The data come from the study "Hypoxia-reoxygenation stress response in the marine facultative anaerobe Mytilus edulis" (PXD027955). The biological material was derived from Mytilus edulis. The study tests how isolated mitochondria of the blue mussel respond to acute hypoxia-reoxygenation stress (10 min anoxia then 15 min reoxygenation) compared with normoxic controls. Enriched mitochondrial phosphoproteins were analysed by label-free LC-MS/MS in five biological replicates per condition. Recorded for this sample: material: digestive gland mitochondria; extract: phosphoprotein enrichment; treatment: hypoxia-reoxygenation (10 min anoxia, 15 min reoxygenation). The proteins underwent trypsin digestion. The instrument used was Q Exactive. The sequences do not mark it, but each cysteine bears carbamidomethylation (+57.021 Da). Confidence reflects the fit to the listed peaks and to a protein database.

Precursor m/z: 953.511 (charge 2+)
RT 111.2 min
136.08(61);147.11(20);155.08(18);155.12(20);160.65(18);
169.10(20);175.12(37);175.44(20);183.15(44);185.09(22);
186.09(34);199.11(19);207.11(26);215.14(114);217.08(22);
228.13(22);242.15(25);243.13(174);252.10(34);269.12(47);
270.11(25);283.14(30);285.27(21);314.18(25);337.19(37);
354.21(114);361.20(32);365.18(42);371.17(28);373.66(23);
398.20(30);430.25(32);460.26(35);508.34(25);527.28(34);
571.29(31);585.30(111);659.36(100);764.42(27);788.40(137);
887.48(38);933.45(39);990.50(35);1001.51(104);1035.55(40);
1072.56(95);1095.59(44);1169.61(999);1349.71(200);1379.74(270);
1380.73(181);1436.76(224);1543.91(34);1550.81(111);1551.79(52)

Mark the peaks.
GP internal = 155.08, PA internal = 169.10, y1 = 175.12, AN internal = 186.09, a2 = 215.14, IN internal = 228.13, b2 = 243.13, NGP internal = 269.12, PAN internal = 283.14, y2 = 361.20, y3 = 460.26, b5 = 527.28, y10^2 = 585.30, y5 = 659.36, y6 = 788.40, y7 = 887.48, y8 = 1001.51, y9 = 1072.56, y10 = 1169.61, y12 = 1379.74, y13 = 1436.76, y14 = 1550.81

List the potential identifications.
IEINGPLPANVEAQVWR
Certainty: 99%

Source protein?
ADAMTS13 (MEDL_63004, A0A8S3V114), residues 747 to 763; number of other genes with the same peptide: 1.